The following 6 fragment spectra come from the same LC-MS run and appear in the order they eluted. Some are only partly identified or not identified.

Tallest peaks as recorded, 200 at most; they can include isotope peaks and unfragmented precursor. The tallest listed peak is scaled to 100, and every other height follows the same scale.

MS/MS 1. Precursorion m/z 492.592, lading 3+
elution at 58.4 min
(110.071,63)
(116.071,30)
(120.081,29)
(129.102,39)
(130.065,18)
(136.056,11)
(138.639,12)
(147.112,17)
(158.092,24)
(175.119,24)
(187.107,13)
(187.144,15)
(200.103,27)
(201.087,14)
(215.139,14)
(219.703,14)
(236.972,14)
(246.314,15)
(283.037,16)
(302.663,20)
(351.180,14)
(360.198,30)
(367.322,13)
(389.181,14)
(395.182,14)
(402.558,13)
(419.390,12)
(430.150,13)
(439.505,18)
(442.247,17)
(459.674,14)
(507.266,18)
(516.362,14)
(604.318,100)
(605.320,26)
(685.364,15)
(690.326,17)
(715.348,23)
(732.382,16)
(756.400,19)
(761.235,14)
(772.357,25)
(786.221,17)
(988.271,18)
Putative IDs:
#1 STGSIVAQQPFGGAR, strong
Formula: C63H102N20O21
Neutral mass: 1474.754 Da
Annotated peaks:
  175.119 y1
  360.198 y4
  507.266 y5
  604.318 y6
  302.663 y6++
  732.382 y7
  158.092 y1-NH3
  715.348 y7-NH3
  120.081 Imm-F
  605.320 y6 M+1

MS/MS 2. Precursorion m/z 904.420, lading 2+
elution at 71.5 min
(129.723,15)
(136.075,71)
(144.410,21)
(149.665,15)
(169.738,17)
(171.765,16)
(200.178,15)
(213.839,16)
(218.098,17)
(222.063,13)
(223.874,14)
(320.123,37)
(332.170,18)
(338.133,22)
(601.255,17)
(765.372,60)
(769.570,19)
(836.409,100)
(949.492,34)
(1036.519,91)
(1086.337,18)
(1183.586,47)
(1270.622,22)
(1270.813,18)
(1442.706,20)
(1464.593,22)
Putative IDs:
#1 SSYAESFSIAGSNVSSSK, strong
Formula: C76H118N20O31
Neutral mass: 1806.825 Da
Annotated peaks:
  765.372 y8
  836.409 y9
  949.492 y10
  1036.519 y11
  1183.586 y12
  1270.622 y13
  338.133 b3
  320.123 b3-H2O
  136.075 Imm-Y

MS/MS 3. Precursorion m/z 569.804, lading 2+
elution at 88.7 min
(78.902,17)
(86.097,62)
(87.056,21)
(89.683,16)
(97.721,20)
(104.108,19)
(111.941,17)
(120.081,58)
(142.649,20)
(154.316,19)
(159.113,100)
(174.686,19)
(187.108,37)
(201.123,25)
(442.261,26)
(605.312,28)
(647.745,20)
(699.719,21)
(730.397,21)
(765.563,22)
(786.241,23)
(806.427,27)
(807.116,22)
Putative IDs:
#1 SVFSISLEEK, weak
Neutral mass: 1137.593 Da
Annotated peaks:
  605.312 y5
  187.108 b2
  159.113 a2
  201.123 int. SI
  86.097 Imm-L/I
  120.081 Imm-F

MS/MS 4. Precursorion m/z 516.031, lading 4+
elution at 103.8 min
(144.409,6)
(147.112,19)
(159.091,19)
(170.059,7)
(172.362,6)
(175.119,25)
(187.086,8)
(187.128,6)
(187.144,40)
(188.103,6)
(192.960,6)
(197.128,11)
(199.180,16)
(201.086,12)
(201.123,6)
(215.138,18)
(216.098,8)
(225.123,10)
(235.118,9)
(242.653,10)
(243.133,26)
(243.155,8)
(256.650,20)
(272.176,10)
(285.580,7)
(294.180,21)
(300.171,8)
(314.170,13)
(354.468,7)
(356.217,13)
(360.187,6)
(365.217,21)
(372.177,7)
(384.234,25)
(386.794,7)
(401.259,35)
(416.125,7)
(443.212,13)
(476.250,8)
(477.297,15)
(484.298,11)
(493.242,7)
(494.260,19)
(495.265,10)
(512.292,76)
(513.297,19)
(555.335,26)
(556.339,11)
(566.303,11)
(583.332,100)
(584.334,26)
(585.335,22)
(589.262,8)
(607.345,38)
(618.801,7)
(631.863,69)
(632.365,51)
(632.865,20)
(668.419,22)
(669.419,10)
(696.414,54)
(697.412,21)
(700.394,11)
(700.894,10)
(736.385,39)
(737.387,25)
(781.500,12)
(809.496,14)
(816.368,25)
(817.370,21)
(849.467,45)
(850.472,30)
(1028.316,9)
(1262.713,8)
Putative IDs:
#1 LWNTFHPPDLVRPALER, strong
Formula: C96H145N27O24
Neutral mass: 2060.095 Da
Annotated peaks:
  175.119 y1
  477.297 y8++
  583.332 y10++
  1262.713 y11
  631.863 y11++
  700.394 y12++
  300.171 b2
  272.176 a2
  314.170 int. ALE
  159.091 Imm-W
  632.365 y11++ M+1
  632.865 y11++ M+2
  700.894 y12++ M+1
Further peaks fit a co-eluting peptide: RLNQALLEIEAFK (3+), giving y1 147.112, y2 294.180, y3 365.217, b3 384.234, y4 494.260, b4 512.292, y5 607.345, b6 696.414, y6 736.385, b7 809.496, y7 849.467

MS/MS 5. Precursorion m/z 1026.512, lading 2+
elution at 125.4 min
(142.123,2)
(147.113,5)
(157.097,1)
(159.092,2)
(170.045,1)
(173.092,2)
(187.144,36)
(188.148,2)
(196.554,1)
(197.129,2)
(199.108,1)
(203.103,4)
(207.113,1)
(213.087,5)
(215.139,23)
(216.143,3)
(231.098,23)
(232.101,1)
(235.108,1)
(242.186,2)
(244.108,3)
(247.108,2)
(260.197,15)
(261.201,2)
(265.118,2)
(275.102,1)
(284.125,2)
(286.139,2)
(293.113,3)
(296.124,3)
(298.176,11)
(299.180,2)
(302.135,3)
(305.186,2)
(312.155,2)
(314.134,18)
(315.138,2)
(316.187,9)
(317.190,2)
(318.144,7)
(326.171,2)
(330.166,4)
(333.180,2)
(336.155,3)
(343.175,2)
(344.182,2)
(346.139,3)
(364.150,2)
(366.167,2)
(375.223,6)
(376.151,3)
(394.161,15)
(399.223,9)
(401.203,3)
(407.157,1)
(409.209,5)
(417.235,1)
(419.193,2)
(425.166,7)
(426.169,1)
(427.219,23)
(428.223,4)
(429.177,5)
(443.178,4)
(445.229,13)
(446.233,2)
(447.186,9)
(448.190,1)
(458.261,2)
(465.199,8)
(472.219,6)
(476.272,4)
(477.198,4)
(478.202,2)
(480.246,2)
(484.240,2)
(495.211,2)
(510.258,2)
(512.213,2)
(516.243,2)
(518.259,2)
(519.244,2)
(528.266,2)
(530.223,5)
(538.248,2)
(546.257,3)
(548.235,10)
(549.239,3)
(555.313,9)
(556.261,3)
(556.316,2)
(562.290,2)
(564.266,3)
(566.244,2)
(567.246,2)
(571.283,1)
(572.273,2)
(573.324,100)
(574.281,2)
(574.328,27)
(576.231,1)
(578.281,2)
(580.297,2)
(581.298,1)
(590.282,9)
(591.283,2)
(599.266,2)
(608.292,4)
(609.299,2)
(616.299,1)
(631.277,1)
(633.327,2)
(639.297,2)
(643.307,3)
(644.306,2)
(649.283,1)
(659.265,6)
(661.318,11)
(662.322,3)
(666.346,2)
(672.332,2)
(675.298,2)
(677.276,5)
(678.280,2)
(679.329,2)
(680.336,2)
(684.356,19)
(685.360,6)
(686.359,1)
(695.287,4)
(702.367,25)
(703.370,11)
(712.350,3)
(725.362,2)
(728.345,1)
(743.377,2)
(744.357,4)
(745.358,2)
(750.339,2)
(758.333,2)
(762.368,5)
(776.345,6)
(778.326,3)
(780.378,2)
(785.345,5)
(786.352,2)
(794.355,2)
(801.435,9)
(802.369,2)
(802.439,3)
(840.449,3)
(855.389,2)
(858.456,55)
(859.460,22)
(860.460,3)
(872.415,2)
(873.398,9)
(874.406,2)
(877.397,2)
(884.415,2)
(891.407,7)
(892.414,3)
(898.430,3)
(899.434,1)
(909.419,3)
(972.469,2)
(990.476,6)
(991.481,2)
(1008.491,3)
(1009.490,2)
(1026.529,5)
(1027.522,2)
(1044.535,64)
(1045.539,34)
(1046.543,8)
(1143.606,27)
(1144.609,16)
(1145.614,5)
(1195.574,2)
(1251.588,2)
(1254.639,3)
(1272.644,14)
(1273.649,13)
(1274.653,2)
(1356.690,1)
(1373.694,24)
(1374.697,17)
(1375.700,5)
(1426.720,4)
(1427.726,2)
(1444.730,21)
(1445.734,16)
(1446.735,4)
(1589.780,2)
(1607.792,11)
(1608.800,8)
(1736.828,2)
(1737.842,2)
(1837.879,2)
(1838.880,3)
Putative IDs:
#1 TITEYATEVWGVEPTDLK, very strong
Formula: C93H142N20O32
Neutral mass: 2051.009 Da
Annotated peaks:
  147.113 y1
  260.197 y2
  375.223 y3
  476.272 y4
  573.324 y5
  702.367 y6
  801.435 y7
  858.456 y8
  1044.535 y9
  1143.606 y10
  1272.644 y11
  1373.694 y12
  1444.730 y13
  1607.792 y14
  1736.828 y15
  1837.879 y16
  215.139 b2
  316.187 b3
  445.229 b4
  608.292 b5
  679.329 b6
  780.378 b7
  909.419 b8
  1008.491 b9
  1251.588 b11
  242.186 y2-H2O
  458.261 y4-H2O
  555.313 y5-H2O
  684.356 y6-H2O
  840.449 y8-H2O
  1254.639 y11-H2O
  1426.720 y13-H2O
  1589.780 y14-H2O
  197.129 b2-H2O
  298.176 b3-H2O
  427.219 b4-H2O
  590.282 b5-H2O
  661.318 b6-H2O
  762.368 b7-H2O
  891.407 b8-H2O
  990.476 b9-H2O
  187.144 a2
  417.235 a4
  580.297 a5
  157.097 int. GV
  173.092 int. AT
  199.108 int. PT
  203.103 int. TE-CO
  207.113 int. YA-CO
  213.087 int. TE-H2O
  231.098 int. TE
  235.108 int. YA
  244.108 int. WG
  265.118 int. EY-CO
  275.102 int. EY-H2O
  284.125 int. ATE-H2O
  286.139 int. GVE
  293.113 int. EY
  296.124 int. PTD-H2O
  302.135 int. ATE
  312.155 int. TEV-H2O
  314.134 int. PTD
  318.144 int. YAT-H2O
  326.171 int. VEP
  330.166 int. TEV
  336.155 int. YAT
  343.175 int. VWG
  344.182 int. ITE
  346.139 int. EYA-H2O
  364.150 int. EYA
  376.151 int. TEY-H2O
  394.161 int. TEY
  401.203 int. ATEV
  443.178 int. EPTD
  465.199 int. TEYA
  472.219 int. EVWG
  516.243 int. TEVW
  159.092 Imm-W
  188.148 a2 M+1
  216.143 b2 M+1
  232.101 int. TE M+1
  261.201 y2 M+1
  299.180 b3-H2O M+1
  315.138 int. PTD M+1
  317.190 b3 M+1
  428.223 b4-H2O M+1
  446.233 b4 M+1
  556.316 y5-H2O M+1
  574.328 y5 M+1
  581.298 a5 M+1
  591.283 b5-H2O M+1
  609.299 b5 M+1
  662.322 b6-H2O M+1
  680.336 b6 M+1
  685.360 y6-H2O M+1
  686.359 y6-H2O M+2
  703.370 y6 M+1
  802.439 y7 M+1
  859.460 y8 M+1
  860.460 y8 M+2
  892.414 b8-H2O M+1
  991.481 b9-H2O M+1
  1009.490 b9 M+1
  1045.539 y9 M+1
  1046.543 y9 M+2
  1144.609 y10 M+1
  1145.614 y10 M+2
  1273.649 y11 M+1
  1274.653 y11 M+2
  1374.697 y12 M+1
  1375.700 y12 M+2
  1427.726 y13-H2O M+1
  1445.734 y13 M+1
  1446.735 y13 M+2
  1608.800 y14 M+1
  1737.842 y15 M+1
  1838.880 y16 M+1

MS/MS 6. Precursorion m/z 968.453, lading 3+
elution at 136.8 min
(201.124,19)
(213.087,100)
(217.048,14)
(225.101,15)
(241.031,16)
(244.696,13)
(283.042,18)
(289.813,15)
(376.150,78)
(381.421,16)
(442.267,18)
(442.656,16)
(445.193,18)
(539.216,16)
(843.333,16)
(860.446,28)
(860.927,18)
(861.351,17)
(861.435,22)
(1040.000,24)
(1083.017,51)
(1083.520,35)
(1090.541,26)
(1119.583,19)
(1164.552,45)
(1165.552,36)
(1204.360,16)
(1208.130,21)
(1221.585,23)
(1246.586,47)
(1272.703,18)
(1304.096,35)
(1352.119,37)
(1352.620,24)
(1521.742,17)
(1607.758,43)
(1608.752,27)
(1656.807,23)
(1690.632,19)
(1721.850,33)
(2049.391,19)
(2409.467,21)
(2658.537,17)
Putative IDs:
#1 SIPDYYSDELISEGLMTEAERDEIK, strong
Formula: C125H195N29O48S
Neutral mass: 2902.337 Da
Annotated peaks:
  860.446 y7
  1090.541 y9
  1221.585 y10
  1607.758 y14
  860.927 y15++
  1083.017 y19++
  1164.552 y20++
  1352.119 y23++
  201.124 b2
  376.150 int. PDY
  445.193 int. SDEL
  539.216 int. PDYY
  861.435 y15++ M+1
  1083.520 y19++ M+1
  1352.620 y23++ M+1
  1608.752 y14 M+1

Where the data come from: Sample: Sparus aurata. Conditions of this sample: material: liver; trial: overcrowding; time: 54 days. Cleaved with trypsin. The mass spectrometer was Q Exactive.